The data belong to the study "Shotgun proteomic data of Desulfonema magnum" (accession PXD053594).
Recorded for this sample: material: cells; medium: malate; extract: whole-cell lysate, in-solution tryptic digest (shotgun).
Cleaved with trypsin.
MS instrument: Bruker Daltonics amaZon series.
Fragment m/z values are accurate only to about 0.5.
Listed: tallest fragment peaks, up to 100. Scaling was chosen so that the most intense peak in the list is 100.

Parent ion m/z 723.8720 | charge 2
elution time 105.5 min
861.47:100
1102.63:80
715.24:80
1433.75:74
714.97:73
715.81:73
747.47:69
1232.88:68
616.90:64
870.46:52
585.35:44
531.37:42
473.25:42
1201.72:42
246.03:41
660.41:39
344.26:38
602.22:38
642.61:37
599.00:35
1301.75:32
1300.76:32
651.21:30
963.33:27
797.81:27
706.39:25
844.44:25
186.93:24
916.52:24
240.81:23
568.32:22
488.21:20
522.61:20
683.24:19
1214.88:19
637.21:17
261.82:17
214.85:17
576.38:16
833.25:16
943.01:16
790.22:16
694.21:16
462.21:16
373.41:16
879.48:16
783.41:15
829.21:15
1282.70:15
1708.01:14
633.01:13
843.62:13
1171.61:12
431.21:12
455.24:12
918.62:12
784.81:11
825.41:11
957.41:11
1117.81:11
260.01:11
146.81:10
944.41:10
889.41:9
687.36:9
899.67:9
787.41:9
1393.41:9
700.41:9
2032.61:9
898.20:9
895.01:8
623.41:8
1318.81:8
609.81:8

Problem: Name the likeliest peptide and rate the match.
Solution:
  TIEEINSEWVVK [confident, 99%]

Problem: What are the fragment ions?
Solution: {"531.37": "y4", "660.41": "y5", "747.47": "y6", "861.47": "y7", "431.21": "y7++", "1232.88": "y10", "616.90": "y10++", "344.26": "b3", "473.25": "b4", "700.41": "b6", "787.41": "b7", "916.52": "b8", "1102.63": "b9", "1201.72": "b10", "1300.76": "b11", "844.44": "y7-NH3", "455.24": "b4-H2O", "568.32": "b5-H2O", "1282.70": "b11-H2O", "715.24": "p-H2O++", "1301.75": "b11 isotope"}

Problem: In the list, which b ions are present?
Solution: b3, b4, b6, b7, b8, b9, b10 and b11.